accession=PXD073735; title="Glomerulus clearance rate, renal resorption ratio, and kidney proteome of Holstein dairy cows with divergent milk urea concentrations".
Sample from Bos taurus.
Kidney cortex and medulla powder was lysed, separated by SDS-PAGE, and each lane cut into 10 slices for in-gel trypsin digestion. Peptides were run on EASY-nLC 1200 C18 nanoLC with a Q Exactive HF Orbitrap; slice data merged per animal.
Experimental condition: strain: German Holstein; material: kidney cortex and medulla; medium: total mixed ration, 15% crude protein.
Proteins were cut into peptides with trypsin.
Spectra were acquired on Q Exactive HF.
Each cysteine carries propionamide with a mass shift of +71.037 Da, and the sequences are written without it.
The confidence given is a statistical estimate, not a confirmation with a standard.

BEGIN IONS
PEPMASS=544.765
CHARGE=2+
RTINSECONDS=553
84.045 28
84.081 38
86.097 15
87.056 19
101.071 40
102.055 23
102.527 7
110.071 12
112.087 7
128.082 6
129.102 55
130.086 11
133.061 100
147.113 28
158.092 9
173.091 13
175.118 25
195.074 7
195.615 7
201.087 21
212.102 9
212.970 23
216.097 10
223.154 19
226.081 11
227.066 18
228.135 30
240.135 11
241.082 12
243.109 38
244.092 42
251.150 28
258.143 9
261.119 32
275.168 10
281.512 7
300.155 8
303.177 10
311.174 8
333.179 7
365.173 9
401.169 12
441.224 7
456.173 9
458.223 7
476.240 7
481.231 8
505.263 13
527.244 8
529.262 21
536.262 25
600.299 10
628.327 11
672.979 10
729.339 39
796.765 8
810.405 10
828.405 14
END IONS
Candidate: AEKEAAEVQN
Conf.: 0.99
Not ruled out: none
PTMs: none | Explained intensity: 51% | Bond coverage: 7 of 9 | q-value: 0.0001
Fragment assignments: imm. E-H2O 84.045, imm. K-NH3 84.081, imm. N 87.056, imm. Q 101.071, imm. E 102.055, y1 133.061, a2 173.091, b2 201.087, y2-H2O 243.109, y2-NH3 244.092, y2 261.119, int AEV 300.155, b3-H2O 311.174, b7^2 365.173, int EAAE 401.169, b4 458.223, b5 529.262, b6 600.299, b7 729.339, b8-H2O 810.405, b8 828.405